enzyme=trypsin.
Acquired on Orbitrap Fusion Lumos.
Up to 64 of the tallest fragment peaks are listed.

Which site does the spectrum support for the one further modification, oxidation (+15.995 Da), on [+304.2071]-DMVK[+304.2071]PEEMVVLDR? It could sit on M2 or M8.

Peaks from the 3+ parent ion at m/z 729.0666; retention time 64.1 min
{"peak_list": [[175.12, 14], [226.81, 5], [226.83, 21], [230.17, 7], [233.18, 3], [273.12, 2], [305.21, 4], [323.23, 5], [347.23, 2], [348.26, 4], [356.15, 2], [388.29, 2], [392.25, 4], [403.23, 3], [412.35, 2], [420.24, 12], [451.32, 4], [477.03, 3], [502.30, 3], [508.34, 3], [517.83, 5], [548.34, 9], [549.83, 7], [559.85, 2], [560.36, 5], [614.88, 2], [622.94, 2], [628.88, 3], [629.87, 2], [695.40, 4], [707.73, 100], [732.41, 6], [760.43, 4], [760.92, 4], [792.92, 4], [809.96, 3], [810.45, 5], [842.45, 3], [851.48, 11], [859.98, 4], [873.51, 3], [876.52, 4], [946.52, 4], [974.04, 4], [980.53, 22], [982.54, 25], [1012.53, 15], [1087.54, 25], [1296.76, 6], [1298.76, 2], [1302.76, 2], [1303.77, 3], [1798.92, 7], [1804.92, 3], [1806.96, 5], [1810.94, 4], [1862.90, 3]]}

There is a fit between b4++ at 549.83, y6 at 732.41 and y9 at 1087.54 and M2, and none between b4++ at 549.83, y6 at 732.41 and y9 at 1087.54 and M8. Modified at M2: [+304.2071]-DM[+15.9949]VK[+304.2071]PEEMVVLDR.

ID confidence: 0.99
Labelled peaks: y1 175.12, y3 403.23, y4 502.30, y6 732.41, y9 1087.54, y10++ 760.43, y11++ 809.96, b1 420.24, b4++ 549.83, b8++ 792.92, b9++ 842.45, y2-NH3 273.12, a1 392.25, prec-CH4SO+++ 707.73, internal PEE 356.15, tag ion 305.21